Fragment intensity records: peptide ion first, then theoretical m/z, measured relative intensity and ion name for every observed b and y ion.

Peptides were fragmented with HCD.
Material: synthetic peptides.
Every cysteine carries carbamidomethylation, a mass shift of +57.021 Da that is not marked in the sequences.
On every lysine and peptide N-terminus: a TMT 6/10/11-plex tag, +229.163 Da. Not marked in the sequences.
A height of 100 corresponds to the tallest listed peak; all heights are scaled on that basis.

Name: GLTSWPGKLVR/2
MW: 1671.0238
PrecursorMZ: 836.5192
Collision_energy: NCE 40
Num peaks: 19
175.119 99 y1+
274.187 14 y2+
287.192 100 b1+
387.271 11 y3+
400.276 65 b2+
401.279 9 y5++
449.805 16 y6++
501.323 55 b3+
588.355 77 b4+
643.387 31 b8++
699.929 17 b9++
749.463 13 b10++
774.435 46 b5+
801.551 16 y5+
898.604 81 y6+
1084.683 16 y7+
1171.715 23 y8+
1272.763 24 y9+
1497.919 13 b10+

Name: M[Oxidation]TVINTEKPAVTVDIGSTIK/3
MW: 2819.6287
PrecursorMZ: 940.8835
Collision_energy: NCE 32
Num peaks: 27
376.276 78 y1+
377.206 11 b1+
489.360 22 y2+
577.322 22 b3+
590.407 11 y3+
677.440 22 y4+
690.406 11 b4+
696.402 100 b8++
734.461 67 y5+
780.447 33 b10++
829.981 44 b11++
847.545 67 y6+
880.505 22 b12++
894.056 67 y13++
930.039 22 b13++
962.572 33 y7+
987.553 56 b14++
1009.101 11 y15++
1044.095 22 b15++
1061.640 22 y8+
1066.122 22 y16++
1122.664 22 y17++
1162.688 33 y9+
1172.199 22 y18++
1222.722 11 y19++
1332.794 33 y11+
1429.846 44 y12+

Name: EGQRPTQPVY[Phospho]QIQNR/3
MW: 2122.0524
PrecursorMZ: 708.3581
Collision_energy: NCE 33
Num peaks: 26
175.119 26 y1+
289.162 14 y2+
350.701 35 b4++
359.213 11 b1+
417.220 11 y3+
449.751 22 b6++
513.780 100 b7++
530.305 7 y4+
544.293 5 b3+
549.261 34 y8++
562.307 6 b8++
611.841 23 b9++
658.363 10 y5+
712.340 4 y11++
733.356 16 b10++
797.385 33 b11++
853.927 16 b12++
854.420 12 y13++
882.931 10 y14++
901.393 10 y6+
917.956 13 b13++
974.978 15 b14++
1000.461 4 y7+
1026.553 2 b7+
1097.514 42 y8+
1423.673 6 y11+

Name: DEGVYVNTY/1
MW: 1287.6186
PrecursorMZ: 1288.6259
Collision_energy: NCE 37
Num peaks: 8
283.129 1 y2+
345.197 33 b1+
474.240 35 b2+
531.261 96 b3+
630.330 100 b4+
793.393 67 b5+
892.461 14 b6+
1006.504 9 b7+

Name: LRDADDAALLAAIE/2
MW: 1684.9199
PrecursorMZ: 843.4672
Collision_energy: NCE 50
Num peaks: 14
148.060 16 y1+
261.145 8 y2+
343.254 16 b1+
493.759 100 b7++
499.355 13 b2+
529.277 79 b8++
585.819 13 b9++
614.382 11 b3+
685.419 5 b4+
800.446 45 b5+
915.473 82 b6+
986.510 29 b7+
1057.548 39 b8+
1170.632 5 b9+

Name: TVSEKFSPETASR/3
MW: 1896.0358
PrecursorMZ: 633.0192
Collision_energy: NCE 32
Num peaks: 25
175.119 61 y1+
262.151 5 y2+
330.669 2 y6++
331.218 27 b1+
333.188 6 y3+
430.286 16 b2+
434.236 50 y4+
502.313 33 b5++
517.318 7 b3+
563.278 2 y5+
575.847 32 b6++
619.363 100 b7++
626.348 31 y9++
646.361 18 b4+
660.331 32 y6+
690.870 5 y10++
732.411 58 b9++
734.386 23 y11++
747.363 16 y7+
782.935 21 b10++
783.920 33 y12++
818.453 19 b11++
861.969 35 b12++
894.432 11 y8+
1237.719 1 b7+